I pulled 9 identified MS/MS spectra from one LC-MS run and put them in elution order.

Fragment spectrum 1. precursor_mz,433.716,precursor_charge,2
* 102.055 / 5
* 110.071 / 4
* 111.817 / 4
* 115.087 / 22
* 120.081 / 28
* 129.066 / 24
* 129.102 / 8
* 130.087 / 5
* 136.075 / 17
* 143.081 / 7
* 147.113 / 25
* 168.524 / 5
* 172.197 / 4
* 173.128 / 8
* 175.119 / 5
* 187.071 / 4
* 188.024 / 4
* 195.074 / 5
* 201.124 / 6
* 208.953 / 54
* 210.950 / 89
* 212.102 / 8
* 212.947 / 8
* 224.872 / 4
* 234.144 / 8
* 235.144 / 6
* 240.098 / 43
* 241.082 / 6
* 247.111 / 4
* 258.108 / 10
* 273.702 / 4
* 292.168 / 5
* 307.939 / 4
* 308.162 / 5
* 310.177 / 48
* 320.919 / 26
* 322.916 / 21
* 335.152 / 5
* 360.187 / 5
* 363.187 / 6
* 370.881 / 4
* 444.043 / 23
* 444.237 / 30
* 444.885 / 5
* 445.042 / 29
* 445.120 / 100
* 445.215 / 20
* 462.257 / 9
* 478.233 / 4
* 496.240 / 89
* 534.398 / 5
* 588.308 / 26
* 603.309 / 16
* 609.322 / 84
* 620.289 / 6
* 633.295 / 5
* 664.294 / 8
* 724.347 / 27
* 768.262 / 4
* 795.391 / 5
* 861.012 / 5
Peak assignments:
609.322 y5
240.098 b3-H2O
120.081 imm F
724.347 y6
147.113 y1
115.087 a2
258.108 b3
462.257 y4
129.102 y1-H2O
234.144 y2
143.081 b2
363.187 y3
102.055 imm E
130.087 y1-NH3
795.391 y7
Sequence: AADFVESK (confident)
Formula: C38H59N9O14; Explained intensity: 28%; Taxon: Homo sapiens; Residues the ladder does not order: none

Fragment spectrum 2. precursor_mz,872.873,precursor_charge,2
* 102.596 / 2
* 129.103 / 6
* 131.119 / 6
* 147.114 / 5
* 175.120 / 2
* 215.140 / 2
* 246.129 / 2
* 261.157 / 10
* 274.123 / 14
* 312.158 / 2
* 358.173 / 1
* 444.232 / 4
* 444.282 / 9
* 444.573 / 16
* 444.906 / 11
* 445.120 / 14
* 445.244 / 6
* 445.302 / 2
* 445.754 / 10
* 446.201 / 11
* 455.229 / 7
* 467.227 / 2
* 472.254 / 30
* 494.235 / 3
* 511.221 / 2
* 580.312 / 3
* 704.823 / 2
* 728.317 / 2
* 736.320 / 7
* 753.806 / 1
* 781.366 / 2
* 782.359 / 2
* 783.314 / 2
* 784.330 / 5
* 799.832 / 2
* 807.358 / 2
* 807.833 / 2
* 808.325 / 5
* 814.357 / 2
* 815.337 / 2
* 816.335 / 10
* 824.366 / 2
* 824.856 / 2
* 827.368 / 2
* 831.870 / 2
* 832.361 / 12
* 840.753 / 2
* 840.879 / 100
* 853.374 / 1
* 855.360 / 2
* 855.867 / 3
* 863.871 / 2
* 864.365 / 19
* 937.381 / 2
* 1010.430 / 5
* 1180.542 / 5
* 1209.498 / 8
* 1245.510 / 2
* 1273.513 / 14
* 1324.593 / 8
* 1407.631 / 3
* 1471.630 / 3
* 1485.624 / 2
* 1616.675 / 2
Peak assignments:
840.879 precursor-CH4SO++
472.254 y4
864.365 precursor-NH3++
274.123 b2
1273.513 b11
816.335 y14++
261.157 y2
1209.498 b11-CH4SO
1324.593 y12
455.229 y4-NH3
736.320 y13++
129.103 y1-H2O
1180.542 y10
1010.430 y8
147.114 y1
1471.630 y13
1407.631 y13-CH4SO
863.871 precursor-H2O++
1245.510 a11
783.314 y6
246.129 a2
807.833 y14-NH3++
358.173 y3-NH3
Sequence: LC[Carbamidomethyl]M[Oxidation]GSGLNLC[Carbamidomethyl]EPNNK with a sodium ion in place of a proton (+21.982 Da) (unlocalised) (probable)
Taxon: Homo sapiens

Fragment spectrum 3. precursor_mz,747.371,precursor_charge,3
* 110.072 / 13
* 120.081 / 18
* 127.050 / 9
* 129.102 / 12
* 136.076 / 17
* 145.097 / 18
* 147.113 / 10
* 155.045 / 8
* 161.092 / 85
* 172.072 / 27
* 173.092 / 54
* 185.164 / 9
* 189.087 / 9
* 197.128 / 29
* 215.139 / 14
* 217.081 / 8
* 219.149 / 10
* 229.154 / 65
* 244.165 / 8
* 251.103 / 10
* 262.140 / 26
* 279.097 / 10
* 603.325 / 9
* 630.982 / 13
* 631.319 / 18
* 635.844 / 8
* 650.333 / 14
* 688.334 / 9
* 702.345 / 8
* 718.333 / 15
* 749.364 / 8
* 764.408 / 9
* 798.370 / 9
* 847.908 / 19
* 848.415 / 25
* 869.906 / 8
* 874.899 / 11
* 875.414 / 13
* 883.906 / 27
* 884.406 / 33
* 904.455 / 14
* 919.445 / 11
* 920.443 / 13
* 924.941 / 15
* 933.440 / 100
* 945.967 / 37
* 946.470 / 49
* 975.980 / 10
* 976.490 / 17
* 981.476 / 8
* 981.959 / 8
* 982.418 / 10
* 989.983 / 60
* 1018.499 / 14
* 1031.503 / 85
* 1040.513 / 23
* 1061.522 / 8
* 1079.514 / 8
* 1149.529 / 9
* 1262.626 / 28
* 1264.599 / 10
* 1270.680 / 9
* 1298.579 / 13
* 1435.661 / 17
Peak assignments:
933.440 b18++
161.092 y2
1031.503 b20-H2O++
989.983 b19++
173.092 internal TA
884.406 b17++ iso1
197.128 internal TL-H2O
172.072 b2
883.906 b17++
262.140 y3
1040.513 b20++
145.097 internal TA-CO
120.081 imm F
1435.661 b14
718.333 b14++
215.139 internal TL
110.072 imm H
874.899 b17-H2O++
981.476 b19-NH3++
155.045 b2-NH3
Sequence: GNPGSHFC[Carbamidomethyl]GGTLIHPSFVLTAA (probable)
Formula: C100H150N28O29S; Explained intensity: 52%; Taxon: Homo sapiens; Residues the ladder does not order: G1-N2, P3-H14, P15-F17

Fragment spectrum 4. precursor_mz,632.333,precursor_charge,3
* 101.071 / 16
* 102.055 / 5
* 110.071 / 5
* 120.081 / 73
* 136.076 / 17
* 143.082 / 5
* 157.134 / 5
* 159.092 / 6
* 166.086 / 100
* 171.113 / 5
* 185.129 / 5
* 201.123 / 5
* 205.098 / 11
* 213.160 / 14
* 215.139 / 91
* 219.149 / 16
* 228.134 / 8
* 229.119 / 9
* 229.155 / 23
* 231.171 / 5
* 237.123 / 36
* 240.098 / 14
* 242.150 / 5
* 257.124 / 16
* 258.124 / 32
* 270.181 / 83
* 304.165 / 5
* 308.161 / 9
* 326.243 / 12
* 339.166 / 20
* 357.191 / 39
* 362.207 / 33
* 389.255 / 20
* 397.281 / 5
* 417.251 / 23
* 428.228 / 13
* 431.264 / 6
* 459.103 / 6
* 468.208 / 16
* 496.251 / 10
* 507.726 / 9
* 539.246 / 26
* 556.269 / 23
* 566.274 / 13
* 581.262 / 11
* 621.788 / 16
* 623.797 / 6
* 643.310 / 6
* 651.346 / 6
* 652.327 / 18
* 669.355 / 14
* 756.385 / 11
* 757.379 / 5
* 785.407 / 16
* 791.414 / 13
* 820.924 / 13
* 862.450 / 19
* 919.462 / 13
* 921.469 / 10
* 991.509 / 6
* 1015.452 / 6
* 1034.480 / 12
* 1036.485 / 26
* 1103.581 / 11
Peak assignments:
166.086 y1
120.081 imm F
237.123 y2
539.246 b5-NH3
556.269 b5
339.166 b3-NH3
652.327 b6-NH3
468.208 b4-NH3
101.071 a1
785.407 b14-H2O++
257.124 b2
669.355 b6
240.098 b2-NH3
820.924 b15-H2O++
308.161 y3
651.346 b6-H2O
110.071 imm H
102.055 imm E
Sequence: QQVEALQGQVQHLQAAF (probable)
Formula: C83H131N25O26; Explained intensity: 37%; Taxon: Homo sapiens; Residues the ladder does not order: V3-A5, Q7-Q14

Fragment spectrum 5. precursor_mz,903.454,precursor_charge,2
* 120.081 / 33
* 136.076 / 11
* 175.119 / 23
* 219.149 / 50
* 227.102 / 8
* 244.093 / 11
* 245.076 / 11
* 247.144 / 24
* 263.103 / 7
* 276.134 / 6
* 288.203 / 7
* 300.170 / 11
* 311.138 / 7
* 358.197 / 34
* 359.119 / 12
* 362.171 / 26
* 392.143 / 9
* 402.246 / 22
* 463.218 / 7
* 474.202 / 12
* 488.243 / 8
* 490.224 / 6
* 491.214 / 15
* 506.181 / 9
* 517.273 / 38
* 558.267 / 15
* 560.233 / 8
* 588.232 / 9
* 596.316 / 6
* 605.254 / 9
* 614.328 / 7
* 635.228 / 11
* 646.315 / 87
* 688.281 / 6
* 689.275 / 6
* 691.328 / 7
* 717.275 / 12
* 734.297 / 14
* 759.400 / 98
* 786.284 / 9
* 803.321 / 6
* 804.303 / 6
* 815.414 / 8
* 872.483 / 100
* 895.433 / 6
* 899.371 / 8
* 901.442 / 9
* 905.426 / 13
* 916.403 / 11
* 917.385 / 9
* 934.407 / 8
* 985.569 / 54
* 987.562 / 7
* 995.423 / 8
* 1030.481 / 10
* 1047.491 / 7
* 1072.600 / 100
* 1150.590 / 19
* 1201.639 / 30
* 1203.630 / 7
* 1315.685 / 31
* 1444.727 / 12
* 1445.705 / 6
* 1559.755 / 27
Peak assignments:
1072.600 y9
872.483 y7
759.400 y6
646.315 y5
985.569 y8
219.149 a2
517.273 y4
120.081 imm F
1315.685 y11
1201.639 y10
1559.755 y13
362.171 b3
247.144 b2
175.119 y1
402.246 y3
491.214 b4
734.297 b6
1444.727 y12
359.119 internal DEN
717.275 b6-NH3
916.403 b8-H2O
244.093 internal EN
245.076 internal DE
1030.481 b9-NH3
392.143 internal FDE
917.385 b8-NH3
588.232 b5-NH3
605.254 b5
934.407 b8
463.218 a4
263.103 internal FD
1047.491 b9
288.203 y2
803.321 b7-H2O
804.303 b7-NH3
Sequence: VFDENESLLLEDNIR (confident)
Formula: C78H124N20O29; Explained intensity: 77%; Taxon: Homo sapiens; Residues the ladder does not order: V1-F2

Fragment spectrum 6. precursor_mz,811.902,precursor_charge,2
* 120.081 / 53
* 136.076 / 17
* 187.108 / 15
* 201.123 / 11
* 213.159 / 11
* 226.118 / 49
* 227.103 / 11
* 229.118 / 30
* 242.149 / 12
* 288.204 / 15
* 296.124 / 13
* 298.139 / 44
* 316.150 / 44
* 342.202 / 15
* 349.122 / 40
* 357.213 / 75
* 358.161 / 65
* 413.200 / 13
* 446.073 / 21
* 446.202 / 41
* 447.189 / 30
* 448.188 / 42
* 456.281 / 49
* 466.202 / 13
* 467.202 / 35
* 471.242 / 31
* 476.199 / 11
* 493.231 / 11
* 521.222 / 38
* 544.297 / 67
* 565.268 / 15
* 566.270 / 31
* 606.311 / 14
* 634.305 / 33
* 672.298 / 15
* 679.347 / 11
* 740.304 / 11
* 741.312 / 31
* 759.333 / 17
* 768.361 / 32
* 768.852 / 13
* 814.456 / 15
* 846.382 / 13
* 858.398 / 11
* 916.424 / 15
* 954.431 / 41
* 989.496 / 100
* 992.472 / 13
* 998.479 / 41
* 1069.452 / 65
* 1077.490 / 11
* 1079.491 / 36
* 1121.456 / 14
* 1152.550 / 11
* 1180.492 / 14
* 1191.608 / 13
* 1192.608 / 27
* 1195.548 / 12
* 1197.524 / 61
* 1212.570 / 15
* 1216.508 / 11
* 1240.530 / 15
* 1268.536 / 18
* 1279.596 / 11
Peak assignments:
989.496 y9
544.297 y5
358.161 b3
298.139 internal ESV-H2O
316.150 internal ESV
446.202 internal YPQG
521.222 internal DELY
1079.491 b9
634.305 b5
471.242 b4
229.118 b2
447.189 internal GYPE
136.076 imm Y
672.298 internal PQGYPE
916.424 b8
606.311 a5
413.200 internal PESV
201.123 a2
213.159 y2-H2O
1152.550 y10
Sequence: LDELYPQGYPESVI (probable)
Formula: C75H111N15O25; Explained intensity: 39%; Taxon: Homo sapiens; Residues the ladder does not order: L1-D2, P6-G8, P10-I14

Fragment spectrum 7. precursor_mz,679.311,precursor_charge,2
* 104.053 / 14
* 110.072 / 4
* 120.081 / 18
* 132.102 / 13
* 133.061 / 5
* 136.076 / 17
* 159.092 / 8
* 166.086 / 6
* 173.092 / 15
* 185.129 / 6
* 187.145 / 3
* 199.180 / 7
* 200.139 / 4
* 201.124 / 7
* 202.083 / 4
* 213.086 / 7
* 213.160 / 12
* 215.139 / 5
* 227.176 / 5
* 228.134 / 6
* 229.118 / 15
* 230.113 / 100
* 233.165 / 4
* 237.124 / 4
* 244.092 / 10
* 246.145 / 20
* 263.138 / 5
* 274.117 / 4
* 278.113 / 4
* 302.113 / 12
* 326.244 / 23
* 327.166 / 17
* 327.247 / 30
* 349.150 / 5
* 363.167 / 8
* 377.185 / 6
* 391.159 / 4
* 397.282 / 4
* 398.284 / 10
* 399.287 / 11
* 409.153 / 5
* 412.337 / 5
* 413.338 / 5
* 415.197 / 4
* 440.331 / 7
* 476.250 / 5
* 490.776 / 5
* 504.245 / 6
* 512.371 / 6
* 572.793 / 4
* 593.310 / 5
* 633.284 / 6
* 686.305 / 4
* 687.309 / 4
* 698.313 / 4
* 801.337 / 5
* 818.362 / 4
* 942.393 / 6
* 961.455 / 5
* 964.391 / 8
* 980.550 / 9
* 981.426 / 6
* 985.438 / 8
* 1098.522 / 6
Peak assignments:
246.145 y2
120.081 imm F
136.076 imm Y
229.118 y2-NH3
104.053 imm M
132.102 y1
244.092 b3
964.391 b9-NH3
363.167 a4
504.245 b5
981.426 b9
377.185 y3
228.134 y2-H2O
633.284 b6
409.153 internal NYM
476.250 a5
801.337 b8-NH3
349.150 internal ANY
391.159 b4
818.362 b8
686.305 b7-H2O
Sequence: AGDFLEANYMNL (confident)
Formula: C60H88N14O20S; Explained intensity: 31%; Taxon: Homo sapiens; Residues the ladder does not order: A1-D3, A7-N8

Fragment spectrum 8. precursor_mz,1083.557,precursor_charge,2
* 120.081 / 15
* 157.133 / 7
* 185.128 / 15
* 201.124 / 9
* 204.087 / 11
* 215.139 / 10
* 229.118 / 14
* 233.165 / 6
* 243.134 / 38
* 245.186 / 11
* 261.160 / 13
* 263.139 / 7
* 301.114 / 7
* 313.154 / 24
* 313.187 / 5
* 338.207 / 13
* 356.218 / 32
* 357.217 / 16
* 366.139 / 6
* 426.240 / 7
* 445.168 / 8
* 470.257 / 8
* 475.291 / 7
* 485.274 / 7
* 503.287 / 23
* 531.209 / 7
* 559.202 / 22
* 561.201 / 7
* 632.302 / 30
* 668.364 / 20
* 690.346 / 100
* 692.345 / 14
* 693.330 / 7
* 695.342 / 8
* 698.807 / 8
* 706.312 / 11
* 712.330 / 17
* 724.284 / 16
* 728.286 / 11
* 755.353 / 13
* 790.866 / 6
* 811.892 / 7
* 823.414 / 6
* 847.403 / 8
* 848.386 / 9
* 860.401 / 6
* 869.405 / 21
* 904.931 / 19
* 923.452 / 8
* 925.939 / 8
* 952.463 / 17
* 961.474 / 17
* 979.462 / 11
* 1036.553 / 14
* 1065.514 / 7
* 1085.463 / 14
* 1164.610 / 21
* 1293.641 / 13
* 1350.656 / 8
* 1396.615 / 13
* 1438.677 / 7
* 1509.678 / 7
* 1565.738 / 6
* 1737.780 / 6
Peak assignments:
1164.610 b10
869.405 b16++
961.474 b18++
952.463 b18-H2O++
1036.553 b9
229.118 b2
1293.641 b11
245.186 y2
201.124 a2
925.939 b17++
1350.656 b12
923.452 b8
301.114 internal QGD
811.892 b15++
1737.780 b16
860.401 b16-H2O++
1565.738 b14
Sequence: DIIPHPSYLQEGSQGDIALL (confident)
Formula: C97H152N24O32; Explained intensity: 22%; Taxon: Homo sapiens; Residues the ladder does not order: D1-I2, I3-Y8, S13-Q14

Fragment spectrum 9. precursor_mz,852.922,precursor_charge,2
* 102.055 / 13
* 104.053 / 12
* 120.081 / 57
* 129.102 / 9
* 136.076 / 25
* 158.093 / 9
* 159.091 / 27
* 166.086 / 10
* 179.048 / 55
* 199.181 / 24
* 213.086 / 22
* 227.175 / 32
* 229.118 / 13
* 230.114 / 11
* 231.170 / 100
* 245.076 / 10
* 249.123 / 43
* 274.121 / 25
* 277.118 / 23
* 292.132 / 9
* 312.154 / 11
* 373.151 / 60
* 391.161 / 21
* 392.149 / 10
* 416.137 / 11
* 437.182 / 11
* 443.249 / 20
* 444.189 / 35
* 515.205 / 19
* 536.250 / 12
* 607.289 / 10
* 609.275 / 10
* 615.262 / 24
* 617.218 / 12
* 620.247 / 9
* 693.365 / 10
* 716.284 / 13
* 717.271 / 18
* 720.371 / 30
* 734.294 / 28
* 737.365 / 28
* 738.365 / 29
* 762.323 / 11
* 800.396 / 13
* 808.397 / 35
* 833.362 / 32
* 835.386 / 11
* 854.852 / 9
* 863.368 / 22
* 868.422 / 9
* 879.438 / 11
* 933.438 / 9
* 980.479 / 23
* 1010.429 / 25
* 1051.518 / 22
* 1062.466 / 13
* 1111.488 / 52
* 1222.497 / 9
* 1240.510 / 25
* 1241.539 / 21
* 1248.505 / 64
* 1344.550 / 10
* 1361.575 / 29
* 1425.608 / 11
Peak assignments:
231.170 y2
1248.505 b11
373.151 b3-H2O
120.081 imm F
833.362 b7
1361.575 b12
734.294 b6
391.161 b3
717.271 b6-NH3
716.284 b6-H2O
102.055 a1
617.218 b5-H2O
416.137 internal NDAD
1344.550 b12-NH3
Sequence: ENFDEVVNDADIILV (probable)
Formula: C75H117N17O28; Explained intensity: 33%; Taxon: Homo sapiens; Residues the ladder does not order: E1-F3, D4-V6, N8-D11, L14-V15

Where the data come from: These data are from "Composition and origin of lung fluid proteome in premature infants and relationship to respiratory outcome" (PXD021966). Sample species: Homo sapiens. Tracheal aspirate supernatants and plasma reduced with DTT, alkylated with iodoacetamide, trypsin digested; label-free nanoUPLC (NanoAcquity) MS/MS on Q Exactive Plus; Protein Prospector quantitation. Sample conditions: material: tracheal aspirate; clinical group: intubated premature infant with lung injury. Protease used: trypsin. The spectra were recorded with HCD fragmentation.